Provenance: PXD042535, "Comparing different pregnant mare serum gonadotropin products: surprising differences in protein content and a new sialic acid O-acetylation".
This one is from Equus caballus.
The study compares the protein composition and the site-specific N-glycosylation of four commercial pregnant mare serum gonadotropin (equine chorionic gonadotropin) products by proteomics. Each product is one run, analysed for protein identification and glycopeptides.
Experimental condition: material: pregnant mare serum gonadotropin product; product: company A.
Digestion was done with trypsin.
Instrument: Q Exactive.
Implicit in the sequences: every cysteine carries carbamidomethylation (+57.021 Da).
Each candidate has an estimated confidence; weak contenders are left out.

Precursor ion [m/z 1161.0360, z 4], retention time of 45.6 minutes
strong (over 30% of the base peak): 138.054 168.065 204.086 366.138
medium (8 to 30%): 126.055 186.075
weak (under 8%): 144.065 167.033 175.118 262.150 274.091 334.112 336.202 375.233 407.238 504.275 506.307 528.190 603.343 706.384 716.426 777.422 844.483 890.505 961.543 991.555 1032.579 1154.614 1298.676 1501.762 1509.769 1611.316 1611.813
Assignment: VVHAVEAALAAFNAQNN[+1622.5816]GSYFQLVEISR
ID confidence: very likely, 90%
Molecular formula: C197H310N42O86 | Precursor mass error: -0.6 ppm | Intensity explained: 93% | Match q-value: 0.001 | Protein: Alpha-2-HS-glycoprotein (AHSG, A0A5F5Q0V8) | Protein positions: 159-186 | Order taken from the database: V1-H3, E6-A7, F12-N17, G18-S19
Annotated peaks: 175.12 -> y1; 262.15 -> y2; 375.23 -> y3; 504.28 -> y4; 603.34 -> y5; 716.43 -> y6; 844.48 -> y7; 991.56 -> y8; 1154.61 -> y9; 1298.68 -> y11; 336.20 -> b3; 407.24 -> b4; 506.31 -> b5; 706.38 -> b7; 777.42 -> b8; 890.51 -> b9; 961.54 -> b10; 1032.58 -> b11; 138.05 -> ox HexNAc fragment; 144.07 -> ox HexNAc fragment; 168.07 -> ox HexNAc-2H2O; 186.08 -> ox HexNAc-H2O; 204.09 -> ox HexNAc; 366.14 -> ox HexHexNAc; 528.19 -> ox Hex2HexNAc; 1509.77 -> Y0²⁺; 1611.32 -> Y1²⁺; 1611.81 -> Y1²⁺ isotope